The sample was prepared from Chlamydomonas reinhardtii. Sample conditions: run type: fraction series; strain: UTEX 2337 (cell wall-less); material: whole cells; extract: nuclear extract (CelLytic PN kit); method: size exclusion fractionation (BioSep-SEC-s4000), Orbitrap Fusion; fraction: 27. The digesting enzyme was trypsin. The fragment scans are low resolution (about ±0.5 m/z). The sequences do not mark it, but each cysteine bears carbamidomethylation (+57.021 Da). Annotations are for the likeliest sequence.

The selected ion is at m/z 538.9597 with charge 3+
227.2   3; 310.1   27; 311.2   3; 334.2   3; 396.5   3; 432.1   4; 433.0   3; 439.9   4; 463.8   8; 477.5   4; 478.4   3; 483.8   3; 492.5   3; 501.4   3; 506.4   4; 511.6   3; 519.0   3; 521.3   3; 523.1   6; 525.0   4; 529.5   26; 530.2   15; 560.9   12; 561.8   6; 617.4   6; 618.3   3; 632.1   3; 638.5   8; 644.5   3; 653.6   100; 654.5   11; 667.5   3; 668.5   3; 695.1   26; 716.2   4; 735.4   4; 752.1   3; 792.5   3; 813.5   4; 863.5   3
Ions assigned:
* 227.2 = b2
* 310.1 = y2
* 477.5 = b4
* 560.9 = y10-H2O²⁺
* 638.5 = y11²⁺
* 653.6 = b12²⁺
* 667.5 = y6
* 695.1 = y12²⁺
Candidate: LLLHWGVEGGKDYK
Conf.: very likely
Mods: none
Chemical formula: C76H115N19O20
Theoretical neutral mass: 1613.8566 Da
Error: +0.4 ppm
Intensity explained: 53%
Bonds covered: 5 of 13
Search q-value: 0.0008
Protein match: Uncharacterized protein (CHLRE_07g319300v5, A0A2K3DIY0)
Residues: 113-126
Measured neutral mass: 1613.857 Da